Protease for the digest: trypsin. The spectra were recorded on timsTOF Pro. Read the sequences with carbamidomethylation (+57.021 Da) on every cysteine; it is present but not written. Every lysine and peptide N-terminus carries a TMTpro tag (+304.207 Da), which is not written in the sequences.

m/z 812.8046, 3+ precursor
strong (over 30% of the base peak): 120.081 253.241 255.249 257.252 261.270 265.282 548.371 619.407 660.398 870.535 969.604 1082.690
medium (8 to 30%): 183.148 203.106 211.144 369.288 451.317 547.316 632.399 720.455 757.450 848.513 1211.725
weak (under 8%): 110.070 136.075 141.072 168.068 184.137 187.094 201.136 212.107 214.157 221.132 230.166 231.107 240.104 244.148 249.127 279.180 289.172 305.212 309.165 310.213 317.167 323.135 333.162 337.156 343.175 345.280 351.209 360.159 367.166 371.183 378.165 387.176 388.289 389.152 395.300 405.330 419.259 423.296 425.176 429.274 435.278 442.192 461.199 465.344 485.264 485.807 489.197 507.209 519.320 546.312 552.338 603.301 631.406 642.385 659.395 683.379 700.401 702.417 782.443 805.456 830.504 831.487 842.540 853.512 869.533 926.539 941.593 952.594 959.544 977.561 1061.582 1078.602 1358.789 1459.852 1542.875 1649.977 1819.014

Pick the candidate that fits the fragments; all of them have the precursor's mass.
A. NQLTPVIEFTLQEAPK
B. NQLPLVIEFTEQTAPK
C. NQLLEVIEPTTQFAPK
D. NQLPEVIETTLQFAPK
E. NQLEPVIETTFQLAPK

NQLPLVIEFTEQTAPK, option B. The matched b and y ions number 7 for A, 18 for B, 8 for C, 9 for D and 7 for E.

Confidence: 99%
Annotation: 120.081 imm. F, 183.148 internal LP-28, 211.144 internal LP, 305.212 cleaved tag, 310.213 y3(2+), 378.165 internal EFT, 419.259 b1, 423.296 internal LPLV, 451.317 y1, 507.209 internal EFTE, 519.320 a2, 547.316 b2, 548.371 y2, 552.338 internal PLVIE, 619.407 y3, 632.399 a3, 642.385 b3-18, 660.398 b3, 720.455 y4, 757.450 b4, 830.504 y5-18, 831.487 y5-17, 842.540 a5, 848.513 y5, 853.512 b5-17, 870.535 b5, 959.544 y6-18, 969.604 b6, 977.561 y6, 1061.582 y7-17, 1078.602 y7, 1082.690 b7, 1211.725 b8, 1358.789 b9, 1459.852 b10